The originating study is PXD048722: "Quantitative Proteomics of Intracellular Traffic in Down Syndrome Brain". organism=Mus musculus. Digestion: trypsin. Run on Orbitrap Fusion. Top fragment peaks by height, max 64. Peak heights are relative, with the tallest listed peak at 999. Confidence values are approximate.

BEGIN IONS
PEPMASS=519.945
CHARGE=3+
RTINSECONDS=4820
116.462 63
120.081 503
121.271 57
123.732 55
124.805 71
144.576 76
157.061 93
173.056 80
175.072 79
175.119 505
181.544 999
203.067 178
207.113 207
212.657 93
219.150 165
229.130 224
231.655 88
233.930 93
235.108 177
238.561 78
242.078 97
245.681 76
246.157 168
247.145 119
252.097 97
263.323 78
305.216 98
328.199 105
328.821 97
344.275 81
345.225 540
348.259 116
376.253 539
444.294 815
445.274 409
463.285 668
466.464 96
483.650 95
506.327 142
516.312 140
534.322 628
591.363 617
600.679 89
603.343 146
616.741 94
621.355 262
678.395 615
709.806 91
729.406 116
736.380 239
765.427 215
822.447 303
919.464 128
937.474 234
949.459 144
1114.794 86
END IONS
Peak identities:
* 175.119 = y1
* 246.157 = y2
* 345.225 = y3
* 444.294 = y4
* 591.363 = y5
* 678.395 = y6
* 765.427 = y7
* 822.447 = y8
* 937.474 = y9
* 376.253 = b1
* 463.285 = b2
* 534.322 = b3
* 621.355 = b4
* 736.380 = b5
* 229.130 = y2-NH3
* 328.199 = y3-NH3
* 919.464 = y9-H2O
* 445.274 = b2-H2O
* 516.312 = b3-H2O
* 603.343 = b4-H2O
* 949.459 = b8-H2O
* 348.259 = a1
* 506.327 = a3
* 157.061 = internal SS-H2O
* 173.056 = internal DG
* 175.072 = internal SS
* 203.067 = internal SD
* 207.113 = internal SF-CO
* 219.150 = internal FV-CO
* 235.108 = internal SF
* 247.145 = internal FV
* 120.081 = imm. F
* 305.216 = whole tag
Ranking:
1. [TMTpro]-ASASDGSSFVVAR (99%)
Modified residues: a TMTpro tag on the N-terminus
Monoisotopic mass: 1556.8119 Da
Intensity explained: 77%
Cleavages seen: 12 of 12
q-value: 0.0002
Species: Mus musculus
Measured neutral mass: 1556.813 Da
Residues whose order the peaks leave open: none